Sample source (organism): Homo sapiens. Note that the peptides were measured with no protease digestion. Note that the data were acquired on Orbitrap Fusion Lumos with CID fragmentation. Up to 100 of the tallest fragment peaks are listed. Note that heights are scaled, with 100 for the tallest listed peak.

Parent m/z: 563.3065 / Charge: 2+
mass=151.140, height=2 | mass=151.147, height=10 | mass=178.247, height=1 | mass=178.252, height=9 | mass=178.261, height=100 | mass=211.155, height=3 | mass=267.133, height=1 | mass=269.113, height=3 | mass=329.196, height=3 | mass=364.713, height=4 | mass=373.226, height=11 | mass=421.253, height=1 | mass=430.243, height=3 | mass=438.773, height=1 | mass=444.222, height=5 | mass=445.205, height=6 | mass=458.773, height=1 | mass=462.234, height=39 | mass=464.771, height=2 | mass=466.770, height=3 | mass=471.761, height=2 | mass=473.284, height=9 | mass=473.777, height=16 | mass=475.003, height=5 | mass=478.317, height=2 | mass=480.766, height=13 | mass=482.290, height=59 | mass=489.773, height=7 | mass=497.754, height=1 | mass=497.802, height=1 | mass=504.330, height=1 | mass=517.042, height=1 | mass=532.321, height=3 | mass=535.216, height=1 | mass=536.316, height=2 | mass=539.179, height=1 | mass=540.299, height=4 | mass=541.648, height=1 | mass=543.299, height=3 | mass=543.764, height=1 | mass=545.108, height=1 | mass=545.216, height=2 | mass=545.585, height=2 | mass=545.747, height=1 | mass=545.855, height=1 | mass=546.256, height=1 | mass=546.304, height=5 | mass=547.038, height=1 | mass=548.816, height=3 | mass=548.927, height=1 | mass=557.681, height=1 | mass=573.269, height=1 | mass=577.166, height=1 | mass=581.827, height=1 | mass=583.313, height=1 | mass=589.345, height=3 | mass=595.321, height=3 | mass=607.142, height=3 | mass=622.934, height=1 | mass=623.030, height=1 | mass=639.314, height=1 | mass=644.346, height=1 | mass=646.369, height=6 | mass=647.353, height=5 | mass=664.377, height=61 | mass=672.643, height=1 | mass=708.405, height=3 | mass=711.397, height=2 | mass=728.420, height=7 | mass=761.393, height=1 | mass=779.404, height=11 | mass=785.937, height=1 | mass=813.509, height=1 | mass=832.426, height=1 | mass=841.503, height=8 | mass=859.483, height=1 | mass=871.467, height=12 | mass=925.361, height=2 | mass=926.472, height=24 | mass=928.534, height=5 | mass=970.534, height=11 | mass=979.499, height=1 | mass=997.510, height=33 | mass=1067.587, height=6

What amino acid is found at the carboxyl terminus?
Phenylalanine [F].

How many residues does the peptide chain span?
It has 9 residues.

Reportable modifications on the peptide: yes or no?
Modifications to report: none.

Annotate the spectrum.
267.133 -> y2, 536.316 -> y4, 664.377 -> y5, 779.404 -> y6, 926.472 -> y7, 997.510 -> y8, 462.234 -> b4, 859.483 -> b7, 430.243 -> b7^2, 480.766 -> b8^2, 646.369 -> y5-18, 647.353 -> y5-17, 761.393 -> y6-18, 979.499 -> y8-18, 329.196 -> b3-18, 444.222 -> b4-18, 445.205 -> b4-17, 573.269 -> b5-17, 471.761 -> b8-18^2

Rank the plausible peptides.
KAFDQRLTF, probability 0.99
Likely also present: RVYIGRLSY (2+), giving 269.113 -> y2, 532.321 -> b4, 589.345 -> b5, 595.321 -> y5, 708.405 -> y6, 871.467 -> y7, 970.534 -> y8